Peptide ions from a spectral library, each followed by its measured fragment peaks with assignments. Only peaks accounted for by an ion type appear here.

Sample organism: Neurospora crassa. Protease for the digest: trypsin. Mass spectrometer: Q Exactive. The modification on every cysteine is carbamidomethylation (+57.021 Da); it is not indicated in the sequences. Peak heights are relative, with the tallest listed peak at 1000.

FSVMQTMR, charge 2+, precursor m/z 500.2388
  101.072,27 imm Q
  104.053,25 imm M
  120.081,1000 imm F
  158.092,50 y1-NH3
  159.113,78 internal SV-CO
  175.119,146 y1
  187.107,15 internal SV
  203.121,67 internal VM-CO
  207.113,211 a2
  217.098,128 b2-H2O
  231.117,16 internal VM
  235.108,109 b2
  260.107,77 internal MQ
  289.132,17 y2-NH3
  306.158,15 y2
  316.165,55 b3-H2O
  390.181,26 y3-NH3
  407.208,72 y3
  517.257,50 y4-H2O
  518.240,74 y4-NH3
  535.266,164 y4
  666.306,475 y5
  765.374,246 y6
  852.409,277 y7
Confidence: very high

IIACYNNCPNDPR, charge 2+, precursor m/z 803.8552
  133.043,32 imm C(cam)
  136.076,41 imm Y
  175.119,125 y1
  199.181,240 a2
  204.080,11 internal AC-CO
  227.176,145 b2
  232.075,52 internal AC
  255.146,33 y2-NH3
  272.172,1000 y2
  298.214,34 b3
  345.159,14 internal IAC
  370.178,10 y3-NH3
  387.204,13 y3
  395.139,11 internal ACY
  598.295,88 y5
  758.324,15 y6
  872.364,19 y7
  986.406,42 y8
  1149.473,13 y9
  1380.533,16 y11
Confidence: very high